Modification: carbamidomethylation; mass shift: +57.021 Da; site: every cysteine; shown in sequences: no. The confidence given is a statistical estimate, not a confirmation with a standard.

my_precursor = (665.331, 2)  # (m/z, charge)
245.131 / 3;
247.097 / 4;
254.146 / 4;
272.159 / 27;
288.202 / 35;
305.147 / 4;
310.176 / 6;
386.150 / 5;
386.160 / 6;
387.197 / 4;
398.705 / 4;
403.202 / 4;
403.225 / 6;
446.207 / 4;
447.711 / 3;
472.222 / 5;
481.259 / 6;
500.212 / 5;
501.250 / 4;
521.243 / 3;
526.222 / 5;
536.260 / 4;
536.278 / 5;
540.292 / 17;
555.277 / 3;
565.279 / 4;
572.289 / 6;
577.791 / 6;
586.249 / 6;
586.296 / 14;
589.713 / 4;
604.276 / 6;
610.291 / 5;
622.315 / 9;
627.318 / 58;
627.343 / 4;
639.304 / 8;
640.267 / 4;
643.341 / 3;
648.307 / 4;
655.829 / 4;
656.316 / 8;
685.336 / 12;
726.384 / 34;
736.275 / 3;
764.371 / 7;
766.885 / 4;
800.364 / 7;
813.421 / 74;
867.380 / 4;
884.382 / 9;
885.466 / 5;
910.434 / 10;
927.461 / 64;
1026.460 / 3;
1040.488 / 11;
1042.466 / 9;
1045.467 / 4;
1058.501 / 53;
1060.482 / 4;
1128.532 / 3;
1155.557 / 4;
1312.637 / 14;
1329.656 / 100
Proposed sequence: SALMNSVSHDLR [99%]
Mods: none
Chemical formula: C54H92N18O19S
Monoisotopic mass: 1328.6507 Da
Explained intensity: 75%
Backbone bonds with an ion: 10 of 11
Residues whose order the peaks leave open: S1-A2
Marked peaks: y2 (288.202), y3 (403.225), y4 (540.292), y5 (627.318), y6 (726.384), y7 (813.421), y8 (927.461), y9 (1058.501), y10²⁺ (586.296), b3 (272.159), b4 (403.202), b6 (604.276), b10 (1042.466), b11 (1155.557), y5-NH3 (610.291), y7-NH3²⁺ (398.705), y8-NH3 (910.434), y9-H2O (1040.488), y9-NH3²⁺ (521.243), y10-NH3²⁺ (577.791), b3-H2O (254.146), b5-NH3 (500.212), b7-H2O (685.336), precursor-H2O²⁺ (656.316), precursor (1329.656), internal-LM (245.131), internal-LMNS (446.207)

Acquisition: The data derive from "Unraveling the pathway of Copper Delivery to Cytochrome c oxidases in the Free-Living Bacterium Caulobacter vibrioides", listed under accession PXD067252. Sample source (organism): Caulobacter vibrioides NA1000. Sample details: strain: NA1000; material: whole cells. Proteolytic enzyme: trypsin. Recorded on timsTOF Pro.